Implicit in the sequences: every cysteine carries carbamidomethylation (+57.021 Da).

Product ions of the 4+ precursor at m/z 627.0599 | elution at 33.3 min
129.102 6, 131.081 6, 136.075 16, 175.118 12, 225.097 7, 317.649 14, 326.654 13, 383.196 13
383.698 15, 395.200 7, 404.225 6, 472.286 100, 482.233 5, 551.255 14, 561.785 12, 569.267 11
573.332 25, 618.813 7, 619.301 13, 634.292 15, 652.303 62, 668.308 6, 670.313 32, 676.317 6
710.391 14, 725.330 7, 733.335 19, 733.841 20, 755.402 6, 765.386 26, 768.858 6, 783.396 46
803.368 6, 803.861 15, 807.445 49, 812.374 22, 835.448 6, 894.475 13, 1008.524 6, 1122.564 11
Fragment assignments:
175.118	y1
225.097	b2
326.654	b7-H2O++
383.196	b8-H2O++
395.200	b4
404.225	y7++
472.286	y4
482.233	b5
551.255	b6-H2O
561.785	y10++
569.267	b6
573.332	y5
619.301	y11++
652.303	b7-H2O
670.313	b7
676.317	y12++
710.391	y6
733.335	y13++
733.841	y13++ isotope
755.402	a8
765.386	b8-H2O
768.858	y14++
783.396	b8
803.368	y15-H2O++
803.861	y15-NH3++
807.445	y7
812.374	y15++
894.475	y8
1008.524	y9
1122.564	y10
Top hit: HSGISSTLVSANNDNNSPHTPVTR 99%
PTMs: none
Theoretical neutral mass: 2504.2004 Da
Explained intensity: 86%
Bond coverage: 19 of 23
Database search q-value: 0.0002
From protein: Nucleoporin POM34 (POM34, Q12445)
Organism: Saccharomyces cerevisiae

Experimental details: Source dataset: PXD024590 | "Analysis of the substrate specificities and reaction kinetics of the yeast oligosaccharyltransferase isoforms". organism=Saccharomyces cerevisiae. Sample conditions: strain: BY4742 derivative; material: purified oligosaccharyltransferase complex; genotype: OST3 complex only (ost6 deletion, OST3 overexpression, OST4-1D4 tag); extract: tryptic peptides, EndoH deglycosylated. Protease: trypsin. Which instrument and fragmentation? Q Exactive and HCD.